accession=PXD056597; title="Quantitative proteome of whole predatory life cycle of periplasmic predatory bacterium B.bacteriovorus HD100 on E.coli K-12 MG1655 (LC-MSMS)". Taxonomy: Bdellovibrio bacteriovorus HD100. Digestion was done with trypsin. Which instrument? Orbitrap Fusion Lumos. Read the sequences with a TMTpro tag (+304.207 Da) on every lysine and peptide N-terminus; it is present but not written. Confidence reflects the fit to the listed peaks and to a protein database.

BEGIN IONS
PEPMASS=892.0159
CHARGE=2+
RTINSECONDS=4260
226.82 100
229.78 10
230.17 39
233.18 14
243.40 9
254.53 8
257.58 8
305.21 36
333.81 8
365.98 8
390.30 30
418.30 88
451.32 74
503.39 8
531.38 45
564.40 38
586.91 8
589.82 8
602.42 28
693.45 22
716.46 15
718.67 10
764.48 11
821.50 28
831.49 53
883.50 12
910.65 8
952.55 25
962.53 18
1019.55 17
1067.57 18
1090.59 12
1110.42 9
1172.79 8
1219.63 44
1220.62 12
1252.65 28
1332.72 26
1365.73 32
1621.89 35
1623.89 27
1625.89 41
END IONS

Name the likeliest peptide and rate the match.
IIANDMGAEIK
Reliability: 99%

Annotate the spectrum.
cleaved tag 305.21; a1+ 390.30; b1+ 418.30; y1+ 451.32; a2+ 503.39; b2+ 531.38; y2+ 564.40; b3+ 602.42; y3+ 693.45; b4+ 716.46; y4+ 764.48; y5+ 821.50; b5+ 831.49; precursor-NH3++ 883.50; y6+ 952.55; b6+ 962.53; b7+ 1019.55; y7+ 1067.57; b8+ 1090.59; b9+ 1219.63; y9+ 1252.65; b10+ 1332.72; y10+ 1365.73

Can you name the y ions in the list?
y1, y2, y3, y4, y5, y6, y7, y9 and y10.

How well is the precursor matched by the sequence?
Calculated m/z: 892.0176; error: -1.9 ppm.

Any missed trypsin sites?
No missed sites.